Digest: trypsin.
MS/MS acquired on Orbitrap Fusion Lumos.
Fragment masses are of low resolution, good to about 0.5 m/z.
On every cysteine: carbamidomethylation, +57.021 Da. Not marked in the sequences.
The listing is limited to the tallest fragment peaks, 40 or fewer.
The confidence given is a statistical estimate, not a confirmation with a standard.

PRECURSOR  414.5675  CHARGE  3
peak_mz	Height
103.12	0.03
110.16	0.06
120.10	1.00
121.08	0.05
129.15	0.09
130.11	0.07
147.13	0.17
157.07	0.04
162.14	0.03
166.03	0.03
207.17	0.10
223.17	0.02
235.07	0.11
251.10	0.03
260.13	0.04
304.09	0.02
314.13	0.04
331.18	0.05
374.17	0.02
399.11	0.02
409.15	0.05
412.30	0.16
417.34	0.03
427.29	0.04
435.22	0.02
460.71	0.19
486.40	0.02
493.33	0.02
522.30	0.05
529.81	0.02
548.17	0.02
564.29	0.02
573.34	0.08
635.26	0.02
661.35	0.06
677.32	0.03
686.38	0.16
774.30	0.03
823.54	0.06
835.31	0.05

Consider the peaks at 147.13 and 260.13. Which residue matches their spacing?
The difference is 113.00, which corresponds to leucine or isoleucine (L/I), residue mass 113.08.

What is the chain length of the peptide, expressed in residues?
11 amino acid residues.

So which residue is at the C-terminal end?
The residue is lysine (K).

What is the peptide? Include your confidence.
FSSPHLLEALK
Certainty: almost certain

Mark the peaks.
110.16 (imm. H) | 120.10 (imm. F) | 129.15 (y1-H2O) | 147.13 (y1) | 207.17 (a2) | 235.07 (b2) | 260.13 (y2) | 304.09 (b3-H2O) | 331.18 (y3) | 412.30 (y7²⁺) | 460.71 (y8²⁺) | 573.34 (y5) | 686.38 (y6) | 823.54 (y7)

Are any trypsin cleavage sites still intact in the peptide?
No missed sites.

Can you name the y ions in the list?
y1, y2, y3, y5, y6, y7 and y8.

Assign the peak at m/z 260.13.
Ion: y2. m/z: 260.13. Corresponds to the last 2 residues (LK), charge 1+.